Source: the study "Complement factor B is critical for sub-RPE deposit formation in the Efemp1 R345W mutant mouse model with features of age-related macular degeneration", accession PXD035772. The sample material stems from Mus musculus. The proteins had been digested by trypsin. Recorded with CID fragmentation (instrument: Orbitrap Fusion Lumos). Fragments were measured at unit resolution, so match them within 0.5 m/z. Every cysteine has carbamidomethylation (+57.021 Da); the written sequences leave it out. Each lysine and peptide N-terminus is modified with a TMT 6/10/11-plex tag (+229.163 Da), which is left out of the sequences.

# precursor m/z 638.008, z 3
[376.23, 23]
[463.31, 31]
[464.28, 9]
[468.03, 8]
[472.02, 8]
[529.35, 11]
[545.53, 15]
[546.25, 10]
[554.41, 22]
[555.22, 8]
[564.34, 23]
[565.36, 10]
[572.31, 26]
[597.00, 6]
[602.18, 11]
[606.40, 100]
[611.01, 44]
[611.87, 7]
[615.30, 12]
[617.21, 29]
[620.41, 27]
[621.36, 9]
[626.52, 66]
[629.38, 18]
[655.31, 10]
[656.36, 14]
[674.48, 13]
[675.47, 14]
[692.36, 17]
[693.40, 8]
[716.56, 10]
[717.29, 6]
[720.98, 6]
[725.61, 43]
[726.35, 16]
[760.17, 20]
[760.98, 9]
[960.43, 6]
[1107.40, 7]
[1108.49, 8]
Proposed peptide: EVASNTEM[Oxidation]IQTSK (very strong)
PTMs: oxidation on M8 | Calculated monoisotopic mass: 1911.0025 Da | Bonds covered: 7 of 12 | Species: Mus musculus | Observed mass: 1911.002 Da | Residues whose order the peaks leave open: E1-A3, S4-E7
Matched peaks: {"y1": 376.23, "y2": 463.31, "y2 iso1": 464.28, "b3": 529.35, "b8²⁺": 554.41, "y3": 564.34, "y3 iso1": 565.36, "b9²⁺": 611.01, "y4": 692.36, "y4 iso1": 693.40, "b11-H2O²⁺": 716.56, "b11²⁺": 725.61, "b7": 960.43, "b8": 1107.40}